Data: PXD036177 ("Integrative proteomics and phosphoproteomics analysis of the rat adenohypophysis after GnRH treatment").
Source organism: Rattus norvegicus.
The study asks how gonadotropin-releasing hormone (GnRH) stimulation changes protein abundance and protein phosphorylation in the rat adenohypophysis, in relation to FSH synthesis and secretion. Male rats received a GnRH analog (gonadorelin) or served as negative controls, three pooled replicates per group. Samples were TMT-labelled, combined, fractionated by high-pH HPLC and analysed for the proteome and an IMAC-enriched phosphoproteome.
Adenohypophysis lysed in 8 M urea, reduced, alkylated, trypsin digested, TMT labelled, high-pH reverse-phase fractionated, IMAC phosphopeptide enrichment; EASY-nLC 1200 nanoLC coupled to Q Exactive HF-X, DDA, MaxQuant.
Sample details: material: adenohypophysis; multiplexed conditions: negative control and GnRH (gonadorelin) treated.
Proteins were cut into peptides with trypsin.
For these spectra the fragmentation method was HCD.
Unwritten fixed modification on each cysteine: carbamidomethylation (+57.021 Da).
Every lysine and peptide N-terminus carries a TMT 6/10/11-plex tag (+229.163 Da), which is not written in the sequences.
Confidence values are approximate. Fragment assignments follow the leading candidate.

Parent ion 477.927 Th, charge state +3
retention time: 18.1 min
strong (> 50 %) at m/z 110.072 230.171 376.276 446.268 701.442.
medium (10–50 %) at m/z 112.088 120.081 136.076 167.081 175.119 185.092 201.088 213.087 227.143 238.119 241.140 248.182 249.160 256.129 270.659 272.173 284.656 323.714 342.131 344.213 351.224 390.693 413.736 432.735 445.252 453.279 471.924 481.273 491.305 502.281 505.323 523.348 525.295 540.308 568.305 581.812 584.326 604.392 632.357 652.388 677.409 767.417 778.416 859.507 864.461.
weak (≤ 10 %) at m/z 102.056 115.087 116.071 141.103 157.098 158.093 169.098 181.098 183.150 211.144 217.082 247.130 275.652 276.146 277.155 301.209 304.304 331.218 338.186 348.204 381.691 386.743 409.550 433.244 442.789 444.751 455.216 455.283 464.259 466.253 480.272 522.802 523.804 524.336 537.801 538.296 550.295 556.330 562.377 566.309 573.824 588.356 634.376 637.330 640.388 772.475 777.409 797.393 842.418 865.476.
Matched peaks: 376.276 = y1, 110.072 = imm H, 230.171 = intact tag, 523.348 = y2, 568.305 = b3, 481.273 = b2, 652.388 = y3, 767.417 = y4, 241.140 = b2^2, 344.213 = b1, 284.656 = b3^2, 432.735 = y5^2, 864.461 = y5, 120.081 = imm F, 342.131 = PDE internal, 471.924 = p-H2O^3, 390.693 = b5^2, 540.308 = a3, 453.279 = a2, 634.376 = y3-H2O, 381.691 = b5-H2O^2, 102.056 = imm E, 276.146 = b3-NH3^2, 275.652 = b3-H2O^2, 550.295 = b3-H2O, 455.216 = b6^2
ID: NHSPDEFK, firm, 99%
Elemental formula: C58[13C]8H100N14[15N]2O19; Monoisotopic mass: 1430.7560 Da; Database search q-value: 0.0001; Source protein: Enoyl-[acyl-carrier-protein] reductase, mitochondrial (Mecr, Q9Z311); Protein positions: 318-325